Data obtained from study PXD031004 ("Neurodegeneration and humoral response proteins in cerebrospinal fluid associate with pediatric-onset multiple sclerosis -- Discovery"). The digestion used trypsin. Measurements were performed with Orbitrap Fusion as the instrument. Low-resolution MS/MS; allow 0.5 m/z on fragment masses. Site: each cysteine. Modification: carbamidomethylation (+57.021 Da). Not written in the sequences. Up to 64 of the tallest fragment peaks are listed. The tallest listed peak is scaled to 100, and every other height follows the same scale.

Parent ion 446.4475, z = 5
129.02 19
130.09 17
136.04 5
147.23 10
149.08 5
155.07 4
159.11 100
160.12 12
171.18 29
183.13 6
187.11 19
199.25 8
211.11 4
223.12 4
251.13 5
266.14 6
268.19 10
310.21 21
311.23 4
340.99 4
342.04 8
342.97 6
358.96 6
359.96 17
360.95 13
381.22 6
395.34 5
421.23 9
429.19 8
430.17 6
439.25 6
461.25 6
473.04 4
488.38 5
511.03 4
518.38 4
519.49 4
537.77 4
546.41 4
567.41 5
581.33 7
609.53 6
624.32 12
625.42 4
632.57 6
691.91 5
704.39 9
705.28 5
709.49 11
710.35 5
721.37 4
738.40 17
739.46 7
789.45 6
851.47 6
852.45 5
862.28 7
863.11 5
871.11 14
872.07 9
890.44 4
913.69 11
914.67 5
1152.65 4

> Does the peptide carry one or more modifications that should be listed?
Modifications to report: none.

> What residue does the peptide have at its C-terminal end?
Residue: lysine (K).

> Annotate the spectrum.
147.23 -> y1 +K | 310.21 -> y2 +Y | 439.25 -> y3 +E | 567.41 -> y4 +K | 624.32 -> y5 +G | 738.40 -> y6 +N | 851.47 -> y7 +L | 1152.65 -> y9 +DW | 709.49 -> y11++ +HQ | 199.25 -> b2 +VV | 421.23 -> y3-H2O | 721.37 -> y6-NH3 | 913.69 -> y15-H2O++ | 268.19 -> b3-H2O | 581.33 -> b6-H2O | 171.18 -> a2 | 136.04 -> Y immonium | 159.11 -> W immonium | 625.42 -> y5 isotope | 739.46 -> y6 isotope

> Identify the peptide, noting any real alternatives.
  VVSVLTVLHQDWLNGKEYK (prob. 0.99)

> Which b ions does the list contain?
b2.

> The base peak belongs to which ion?
Peak m/z 159.11 -> W immonium: the immonium ion of tryptophan.

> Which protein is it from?
Immunoglobulin gamma-1 heavy chain (P0DOX5), residues 304 to 322 (not unique: other genes encoding it, 3).